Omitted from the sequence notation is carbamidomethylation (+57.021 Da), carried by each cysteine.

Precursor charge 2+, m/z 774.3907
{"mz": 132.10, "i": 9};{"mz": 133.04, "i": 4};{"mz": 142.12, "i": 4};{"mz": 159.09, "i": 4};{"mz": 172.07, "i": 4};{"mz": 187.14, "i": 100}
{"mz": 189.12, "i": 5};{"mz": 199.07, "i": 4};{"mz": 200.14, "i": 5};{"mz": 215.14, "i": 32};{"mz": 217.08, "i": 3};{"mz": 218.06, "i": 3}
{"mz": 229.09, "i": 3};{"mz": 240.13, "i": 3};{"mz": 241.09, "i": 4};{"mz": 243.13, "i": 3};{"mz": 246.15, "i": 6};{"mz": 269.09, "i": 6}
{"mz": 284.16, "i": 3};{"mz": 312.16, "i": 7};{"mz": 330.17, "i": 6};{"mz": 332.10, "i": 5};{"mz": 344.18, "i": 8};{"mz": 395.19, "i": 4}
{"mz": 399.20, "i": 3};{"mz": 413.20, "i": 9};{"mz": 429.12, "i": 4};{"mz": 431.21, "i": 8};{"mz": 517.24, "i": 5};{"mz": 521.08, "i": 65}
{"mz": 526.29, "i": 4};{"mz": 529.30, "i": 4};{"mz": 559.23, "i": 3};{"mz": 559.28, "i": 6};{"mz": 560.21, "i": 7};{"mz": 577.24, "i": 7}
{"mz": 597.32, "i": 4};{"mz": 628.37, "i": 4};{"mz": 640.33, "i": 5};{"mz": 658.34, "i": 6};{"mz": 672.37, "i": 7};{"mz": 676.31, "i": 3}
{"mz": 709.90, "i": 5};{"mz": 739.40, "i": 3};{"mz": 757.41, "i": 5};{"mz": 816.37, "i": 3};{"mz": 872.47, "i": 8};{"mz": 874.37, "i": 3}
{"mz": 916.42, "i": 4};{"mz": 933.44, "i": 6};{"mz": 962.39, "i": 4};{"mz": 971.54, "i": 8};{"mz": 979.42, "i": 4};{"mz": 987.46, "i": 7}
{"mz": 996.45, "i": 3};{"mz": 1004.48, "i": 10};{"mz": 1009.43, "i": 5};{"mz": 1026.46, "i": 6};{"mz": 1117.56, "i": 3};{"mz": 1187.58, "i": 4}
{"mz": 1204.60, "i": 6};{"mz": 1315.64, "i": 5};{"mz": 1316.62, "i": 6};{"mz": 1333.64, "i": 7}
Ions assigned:
* 132.10 = y1 +L
* 189.12 = y2 +G
* 246.15 = y3 +G
* 577.24 = y6 +CGN
* 676.31 = y7 +V
* 933.44 = y9 +KE
* 1004.48 = y10 +A
* 1117.56 = y11 +L
* 559.28 = y11^2+
* 1204.60 = y12 +S
* 1333.64 = y13 +E
* 215.14 = b2 +TI
* 344.18 = b3 +E
* 431.21 = b4 +S
* 872.47 = b8
* 971.54 = b9 +V
* 560.21 = y6-NH3
* 916.42 = y9-NH3
* 987.46 = y10-NH3
* 1187.58 = y12-NH3
* 1315.64 = y13-H2O
* 1316.62 = y13-NH3
* 413.20 = b4-H2O
* 526.29 = b5-H2O
* 597.32 = b6-H2O
* 187.14 = a2
* 172.07 = GN internal
* 199.07 = ES-H2O internal
* 200.14 = AK internal
* 217.08 = ES internal
* 218.06 = CG internal
* 229.09 = GNG internal
* 243.13 = IE internal
* 312.16 = IES-H2O internal
* 330.17 = IES internal
* 332.10 = CGN internal
* 517.24 = KEVC internal
* 133.04 = C(cam) immonium
Peptide candidates:
- TIESLAKEVCGNGGL (confidence 0.99)
Modifications: only the fixed ones
Elemental formula: C64H110N18O24S
Calculated mass: 1546.7661 Da
Explained intensity: 66%
Protein match: Very long-chain specific acyl-CoA dehydrogenase, mitochondrial (acdh-12, Q19057)
Organism: Caenorhabditis elegans
Precursor neutral mass: 1546.767 Da

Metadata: The sample is from Caenorhabditis elegans. The sample: strain: syp-4::ha(ie29); gfp::cosa-1(meIs8); genotype: HA-tagged SYP-4, GFP-tagged COSA-1; material: meiotic nuclei from germline; time: young adult (48 hours after L1); medium: peptone-enriched nematode growth medium with E. coli OP50; treatment: bait: anti-HA antibody (SYP-4::HA); extract: anti-HA immunoprecipitation, in-gel digestion. Proteins were subjected to digestion with chymotrypsin.